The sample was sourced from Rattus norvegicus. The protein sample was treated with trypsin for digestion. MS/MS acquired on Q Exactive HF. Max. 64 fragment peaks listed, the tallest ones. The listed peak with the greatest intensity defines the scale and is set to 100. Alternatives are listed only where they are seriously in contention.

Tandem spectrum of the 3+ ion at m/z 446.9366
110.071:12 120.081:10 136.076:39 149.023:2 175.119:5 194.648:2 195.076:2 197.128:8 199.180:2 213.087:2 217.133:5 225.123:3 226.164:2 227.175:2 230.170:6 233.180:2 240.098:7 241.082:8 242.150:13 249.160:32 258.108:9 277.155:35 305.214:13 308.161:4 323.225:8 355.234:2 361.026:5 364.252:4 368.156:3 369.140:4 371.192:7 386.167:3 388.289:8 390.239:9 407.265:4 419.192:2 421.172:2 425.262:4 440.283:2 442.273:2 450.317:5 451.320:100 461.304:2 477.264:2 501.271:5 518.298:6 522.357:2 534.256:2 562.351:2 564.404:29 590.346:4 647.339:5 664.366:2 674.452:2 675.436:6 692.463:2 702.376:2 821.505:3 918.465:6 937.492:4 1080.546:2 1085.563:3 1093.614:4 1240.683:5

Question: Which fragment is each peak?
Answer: 451.320 (y1 +K[+304.2071]); 226.164 (y1^2+); 564.404 (y2 +L); 692.463 (y3 +Q); 821.505 (y4 +E); 277.155 (b2 +YL); 390.239 (b3 +L); 518.298 (b4 +Q); 647.339 (b5 +E); 674.452 (y3-H2O); 675.436 (y3-NH3); 501.271 (b4-NH3); 249.160 (a2); 199.180 (int. LL-CO); 227.175 (int. LL); 240.098 (int. QE-H2O); 242.150 (int. LQ); 258.108 (int. QE); 355.234 (int. LLQ); 368.156 (int. QEQ-H2O); 371.192 (int. LQE); 386.167 (int. QEQ); 136.076 (Imm-Y); 305.214 (cleaved tag)

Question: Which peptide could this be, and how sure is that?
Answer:
#1 YLLQEQLK[+304.2071] - very strong, 99%

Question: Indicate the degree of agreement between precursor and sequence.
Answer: The m/z calculates to 446.9366, so the error is 0.0 ppm.

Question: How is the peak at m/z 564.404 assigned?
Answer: That peak, m/z 564.404, is y2: the last 2 residues (LK), charge 1+.